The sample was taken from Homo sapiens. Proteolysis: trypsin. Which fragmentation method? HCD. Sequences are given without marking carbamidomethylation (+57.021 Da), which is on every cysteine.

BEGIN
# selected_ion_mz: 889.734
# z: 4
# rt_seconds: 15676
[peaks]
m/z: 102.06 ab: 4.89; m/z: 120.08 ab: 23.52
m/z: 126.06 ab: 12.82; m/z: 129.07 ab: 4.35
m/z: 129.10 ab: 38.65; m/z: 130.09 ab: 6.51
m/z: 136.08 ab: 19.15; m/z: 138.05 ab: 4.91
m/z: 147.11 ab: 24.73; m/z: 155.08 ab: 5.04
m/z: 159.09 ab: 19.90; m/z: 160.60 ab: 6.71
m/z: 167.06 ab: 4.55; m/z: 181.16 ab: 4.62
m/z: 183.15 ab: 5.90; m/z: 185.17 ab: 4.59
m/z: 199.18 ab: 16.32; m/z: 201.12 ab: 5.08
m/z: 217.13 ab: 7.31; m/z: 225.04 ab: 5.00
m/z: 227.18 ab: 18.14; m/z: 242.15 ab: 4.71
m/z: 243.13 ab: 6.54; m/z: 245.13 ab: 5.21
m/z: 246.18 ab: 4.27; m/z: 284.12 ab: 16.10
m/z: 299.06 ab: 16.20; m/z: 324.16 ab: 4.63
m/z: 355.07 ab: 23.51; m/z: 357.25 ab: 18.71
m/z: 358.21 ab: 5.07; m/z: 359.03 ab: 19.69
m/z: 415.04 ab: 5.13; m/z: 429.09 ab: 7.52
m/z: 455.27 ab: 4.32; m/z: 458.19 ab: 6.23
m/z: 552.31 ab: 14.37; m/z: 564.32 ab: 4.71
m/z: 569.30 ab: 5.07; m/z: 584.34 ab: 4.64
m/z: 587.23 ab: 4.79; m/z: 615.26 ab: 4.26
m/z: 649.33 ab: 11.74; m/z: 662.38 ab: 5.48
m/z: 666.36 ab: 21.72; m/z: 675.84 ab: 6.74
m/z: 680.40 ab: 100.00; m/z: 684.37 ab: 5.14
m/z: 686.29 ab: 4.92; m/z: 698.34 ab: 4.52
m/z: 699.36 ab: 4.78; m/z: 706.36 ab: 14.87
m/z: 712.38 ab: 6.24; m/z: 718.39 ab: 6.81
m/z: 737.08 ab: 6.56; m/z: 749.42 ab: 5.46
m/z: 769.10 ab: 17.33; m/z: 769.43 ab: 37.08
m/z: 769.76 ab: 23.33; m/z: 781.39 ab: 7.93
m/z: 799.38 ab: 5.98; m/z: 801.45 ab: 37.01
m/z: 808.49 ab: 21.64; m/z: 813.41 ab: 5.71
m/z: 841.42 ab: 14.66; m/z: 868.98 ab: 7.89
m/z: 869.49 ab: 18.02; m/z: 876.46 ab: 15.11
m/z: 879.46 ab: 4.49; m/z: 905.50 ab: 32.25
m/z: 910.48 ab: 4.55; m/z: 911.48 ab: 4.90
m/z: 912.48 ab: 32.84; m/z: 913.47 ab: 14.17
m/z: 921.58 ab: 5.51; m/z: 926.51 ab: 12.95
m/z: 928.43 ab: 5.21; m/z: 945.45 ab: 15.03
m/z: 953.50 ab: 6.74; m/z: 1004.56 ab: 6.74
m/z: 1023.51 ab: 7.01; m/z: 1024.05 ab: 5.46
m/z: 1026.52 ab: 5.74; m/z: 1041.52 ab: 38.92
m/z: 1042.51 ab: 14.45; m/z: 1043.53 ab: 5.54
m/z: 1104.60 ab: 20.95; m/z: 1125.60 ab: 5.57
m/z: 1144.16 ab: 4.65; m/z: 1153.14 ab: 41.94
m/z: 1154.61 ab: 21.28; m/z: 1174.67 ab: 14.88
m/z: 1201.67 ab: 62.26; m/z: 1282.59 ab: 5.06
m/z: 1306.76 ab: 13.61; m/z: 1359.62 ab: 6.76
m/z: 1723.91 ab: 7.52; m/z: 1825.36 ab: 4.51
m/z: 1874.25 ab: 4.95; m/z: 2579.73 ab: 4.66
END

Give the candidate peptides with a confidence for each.
ILEVEGAEAEIPPPFINPFWGGSALLKPPEPIK [99%]

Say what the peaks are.
147.11 y1 +K, 357.25 y3 +PI, 680.40 y6 +PPE, 808.49 y7 +K, 921.58 y8 +L, 1306.76 y13, 868.98 y16^2+ +PFW, 1104.60 y20^2+, 1153.14 y21^2+ +P, 769.10 y21^3+, 1201.67 y22^2+ +P, 801.45 y22^3+, 227.18 b2 +IL, 584.34 b5 +EVE, 712.38 b7 +GA, 841.42 b8 +E, 912.48 b9 +A, 1041.52 b10 +E, 1154.61 b11 +I, 129.10 y1-H2O, 130.09 y1-NH3, 662.38 y6-H2O, 1023.51 b10-H2O, 199.18 a2, 129.07 GA internal, 217.13 PF-CO internal, 243.13 LE internal, 245.13 PF internal, 324.16 PPE internal, 358.21 PFI internal, 455.27 PPFI internal, 569.30 PPFIN internal, 666.36 PPPFIN internal, 102.06 Imm-E, 120.08 Imm-F, 159.09 Imm-W, 769.43 y21^3+ iso1

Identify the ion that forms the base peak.
m/z 680.40 is due to y6, that is, the last 6 residues (PPEPIK), charge 1+.

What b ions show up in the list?
b2, b5, b7, b8, b9, b10 and b11.

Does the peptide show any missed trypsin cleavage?
None present.

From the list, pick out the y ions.
y1, y3, y6, y7, y8, y13, y16, y20, y21 and y22.